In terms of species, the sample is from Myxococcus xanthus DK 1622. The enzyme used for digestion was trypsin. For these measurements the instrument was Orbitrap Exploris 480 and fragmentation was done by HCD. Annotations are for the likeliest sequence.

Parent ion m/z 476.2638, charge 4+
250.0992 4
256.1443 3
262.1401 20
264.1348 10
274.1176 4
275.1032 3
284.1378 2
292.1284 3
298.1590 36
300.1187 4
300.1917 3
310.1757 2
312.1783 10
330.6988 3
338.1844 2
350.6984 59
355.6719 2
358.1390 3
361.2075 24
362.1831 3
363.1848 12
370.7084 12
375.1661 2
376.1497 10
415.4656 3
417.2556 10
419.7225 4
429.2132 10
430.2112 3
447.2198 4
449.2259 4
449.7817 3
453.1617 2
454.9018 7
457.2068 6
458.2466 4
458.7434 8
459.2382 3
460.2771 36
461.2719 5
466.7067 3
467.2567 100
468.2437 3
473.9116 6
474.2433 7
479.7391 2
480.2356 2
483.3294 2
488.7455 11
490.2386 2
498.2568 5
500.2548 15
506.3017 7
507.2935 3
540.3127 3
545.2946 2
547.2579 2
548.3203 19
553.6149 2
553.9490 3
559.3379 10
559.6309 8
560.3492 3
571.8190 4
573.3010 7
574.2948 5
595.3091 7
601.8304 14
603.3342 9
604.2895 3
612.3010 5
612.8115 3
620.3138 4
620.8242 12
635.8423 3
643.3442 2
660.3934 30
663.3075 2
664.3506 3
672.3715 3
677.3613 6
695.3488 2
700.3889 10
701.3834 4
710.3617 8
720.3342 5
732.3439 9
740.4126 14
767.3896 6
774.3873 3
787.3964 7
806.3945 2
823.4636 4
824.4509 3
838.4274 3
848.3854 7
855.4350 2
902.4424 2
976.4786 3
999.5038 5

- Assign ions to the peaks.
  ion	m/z
y3 +NKR	417.2556
y4 +W	603.3342
y5 +P	700.3889
y5^2	350.6984
y7 +SD	902.4424
y8 +P	999.5038
y8^2	500.2548
y10^2 +SH	612.3010
y12^2 +PV	710.3617
y12^3	473.9116
y14^2 +GA	774.3873
y15^2 +K	838.4274
y15^4	419.7225
b5	483.3294
b12^2	601.8304
y12^3 M+1	474.2433

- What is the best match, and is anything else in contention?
  1. LLKGAPVSHPSDPWNKR (very high, 99%)